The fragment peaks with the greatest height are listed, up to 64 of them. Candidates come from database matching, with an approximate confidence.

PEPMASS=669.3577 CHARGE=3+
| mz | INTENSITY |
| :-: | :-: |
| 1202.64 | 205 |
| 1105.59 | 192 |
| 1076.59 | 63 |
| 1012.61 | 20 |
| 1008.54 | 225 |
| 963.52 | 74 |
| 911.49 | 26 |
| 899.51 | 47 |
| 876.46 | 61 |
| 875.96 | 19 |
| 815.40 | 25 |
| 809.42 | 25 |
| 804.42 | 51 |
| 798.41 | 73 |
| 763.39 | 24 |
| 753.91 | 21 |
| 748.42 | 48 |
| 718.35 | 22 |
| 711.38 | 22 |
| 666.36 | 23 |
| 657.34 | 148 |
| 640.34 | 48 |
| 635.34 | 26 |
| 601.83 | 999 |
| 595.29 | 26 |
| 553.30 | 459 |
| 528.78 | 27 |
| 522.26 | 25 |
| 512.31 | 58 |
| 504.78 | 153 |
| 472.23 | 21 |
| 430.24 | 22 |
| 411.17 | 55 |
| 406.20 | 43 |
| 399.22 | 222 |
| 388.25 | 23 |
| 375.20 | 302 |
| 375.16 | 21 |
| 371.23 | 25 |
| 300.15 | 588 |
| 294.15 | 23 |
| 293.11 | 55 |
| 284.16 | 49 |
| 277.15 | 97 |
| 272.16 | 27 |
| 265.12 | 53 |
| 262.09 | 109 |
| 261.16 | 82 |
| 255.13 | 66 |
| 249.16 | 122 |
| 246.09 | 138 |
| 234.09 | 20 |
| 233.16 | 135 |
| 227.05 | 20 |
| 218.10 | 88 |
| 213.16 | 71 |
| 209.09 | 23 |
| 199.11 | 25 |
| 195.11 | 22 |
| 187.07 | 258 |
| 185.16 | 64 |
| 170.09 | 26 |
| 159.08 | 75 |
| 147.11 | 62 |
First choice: DALVLYEPPPLSAHDQLK
Estimated confidence: confident
Modified residues: none
Formula: C92H144N22O28
Monoisotopic mass: 2005.0520 Da
Error: -0.4 ppm
Explained intensity: 71%
Labelled peaks: 147.11 (y1) | 159.08 (a2) | 185.16 (internal LV-CO) | 187.07 (b2) | 195.11 (internal PP) | 213.16 (internal LV) | 249.16 (internal LY-CO) | 265.12 (internal YE-CO) | 272.16 (a3) | 277.15 (internal LY) | 293.11 (internal YE) | 300.15 (b3) | 371.23 (y3-NH3) | 388.25 (y3) | 399.22 (b4) | 406.20 (internal LYE) | 504.78 (y9 2+) | 512.31 (b5) | 553.30 (y10 2+) | 601.83 (y11 2+) | 640.34 (y5) | 657.34 (y12-H2O 2+) | 711.38 (y6) | 798.41 (y7) | 804.42 (b7) | 911.49 (y8) | 1008.54 (y9) | 1105.59 (y10) | 1202.64 (y11)

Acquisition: The sample under study is from Homo sapiens. Experimental condition: strain: K562; treatment: none (nuclear proteome); extract: nuclear extract, FASP digest; method: label-free, SAX fractionation; fraction: SAX pH 6. Enzyme: trypsin. These are HCD spectra.